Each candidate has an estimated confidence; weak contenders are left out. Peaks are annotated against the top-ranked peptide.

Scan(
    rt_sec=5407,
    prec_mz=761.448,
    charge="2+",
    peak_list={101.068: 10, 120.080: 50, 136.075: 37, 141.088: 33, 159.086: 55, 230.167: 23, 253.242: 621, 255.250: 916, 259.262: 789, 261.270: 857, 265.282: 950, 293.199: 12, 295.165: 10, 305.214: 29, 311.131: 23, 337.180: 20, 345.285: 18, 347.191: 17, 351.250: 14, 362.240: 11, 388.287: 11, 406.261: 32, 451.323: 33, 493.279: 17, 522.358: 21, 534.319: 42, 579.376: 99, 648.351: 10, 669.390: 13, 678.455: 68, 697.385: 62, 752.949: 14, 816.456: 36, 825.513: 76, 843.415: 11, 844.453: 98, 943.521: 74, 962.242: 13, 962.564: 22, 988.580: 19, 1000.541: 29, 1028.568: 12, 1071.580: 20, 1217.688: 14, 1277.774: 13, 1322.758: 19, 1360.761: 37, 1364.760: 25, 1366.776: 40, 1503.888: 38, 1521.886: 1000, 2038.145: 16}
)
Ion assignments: y1 +K(tmtpro) (451.323), y2 +A (522.358), y3 +G (579.376), y4 +V (678.455), y5 +F (825.513), y6 +Y (988.580), b1 +(tmtpro)-T (406.261), b2 +Q (534.319), b3 +Y (697.385), b4 +F (844.453), b5 +V (943.521), b6 +G (1000.541), b7 +A (1071.580), a3 (669.390), a4 (816.456), prec (1521.886), Imm-F (120.080), Imm-Y (136.075), tag ion (305.214)
Suggested sequence: (tmtpro)-TQYFVGAK(tmtpro)
Probability correct: 90%
Elemental formula: C59[13C]14H114N12[15N]4O18
Theoretical neutral mass: 1520.8848 Da
Intensity explained: 28%
Bonds covered: 7 of 7
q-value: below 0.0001
Protein match: Alpha-L-fucosidase (Fuca1, G3HMV7)
Residues: 199-206
Species: Cricetulus griseus
Measured neutral mass: 1520.881 Da
Order taken from the database: none

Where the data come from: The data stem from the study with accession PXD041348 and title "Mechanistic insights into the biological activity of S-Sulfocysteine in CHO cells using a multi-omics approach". Species sampled: Cricetulus griseus. The sample: run type: fraction series; strain: CHO-K1 GS; material: cells; extract: tryptic peptides, high pH reversed-phase fraction; fraction: fraction 4. Enzymatic digestion was performed using trypsin. The instrument used was timsTOF Pro.